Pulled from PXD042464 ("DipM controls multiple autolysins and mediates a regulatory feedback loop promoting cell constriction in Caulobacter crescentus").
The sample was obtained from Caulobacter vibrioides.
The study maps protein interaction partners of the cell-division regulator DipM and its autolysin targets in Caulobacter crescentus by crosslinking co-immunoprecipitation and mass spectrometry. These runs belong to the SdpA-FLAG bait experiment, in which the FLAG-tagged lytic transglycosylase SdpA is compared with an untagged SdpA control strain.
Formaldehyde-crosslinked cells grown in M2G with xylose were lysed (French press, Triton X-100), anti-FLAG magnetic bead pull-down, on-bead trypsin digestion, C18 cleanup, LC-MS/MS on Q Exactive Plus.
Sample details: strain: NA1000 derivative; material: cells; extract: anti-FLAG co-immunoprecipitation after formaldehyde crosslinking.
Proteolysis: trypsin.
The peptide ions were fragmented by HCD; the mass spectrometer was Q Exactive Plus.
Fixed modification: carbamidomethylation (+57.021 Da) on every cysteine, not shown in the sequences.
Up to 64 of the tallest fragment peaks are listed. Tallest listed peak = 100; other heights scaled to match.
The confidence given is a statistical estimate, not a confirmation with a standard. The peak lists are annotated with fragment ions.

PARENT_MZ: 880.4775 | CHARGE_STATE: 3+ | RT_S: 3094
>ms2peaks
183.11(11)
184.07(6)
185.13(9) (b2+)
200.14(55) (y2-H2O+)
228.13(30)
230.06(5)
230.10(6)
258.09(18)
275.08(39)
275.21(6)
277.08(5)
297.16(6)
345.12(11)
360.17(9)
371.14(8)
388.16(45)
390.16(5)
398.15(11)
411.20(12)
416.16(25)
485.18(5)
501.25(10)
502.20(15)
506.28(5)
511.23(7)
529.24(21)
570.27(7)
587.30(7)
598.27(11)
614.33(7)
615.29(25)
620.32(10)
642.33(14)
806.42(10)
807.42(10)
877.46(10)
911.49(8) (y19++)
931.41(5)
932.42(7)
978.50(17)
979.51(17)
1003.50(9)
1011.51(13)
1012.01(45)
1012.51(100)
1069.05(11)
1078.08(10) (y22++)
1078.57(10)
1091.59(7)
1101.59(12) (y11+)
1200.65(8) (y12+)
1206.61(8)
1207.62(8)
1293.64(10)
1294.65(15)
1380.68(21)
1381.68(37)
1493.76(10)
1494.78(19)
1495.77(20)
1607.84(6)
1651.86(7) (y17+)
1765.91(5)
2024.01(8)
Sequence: LAGSGVSFVAVGSGHLVGAESVQAQLAK
Assignment confidence: tentative, 60%
Likely interfering peptide: NLCNIPCSALLSSDITASVNCAKK [z=3] - b2+ 228.13, y2+ 275.21, b3+ 388.16, y4+ 506.28, b5+ 615.29, y5+ 620.32, y7+ 806.42, y8+ 877.46, y9+ 978.50, y11+ 1206.61, y12+ 1293.64, y13+ 1380.68, y14+ 1493.76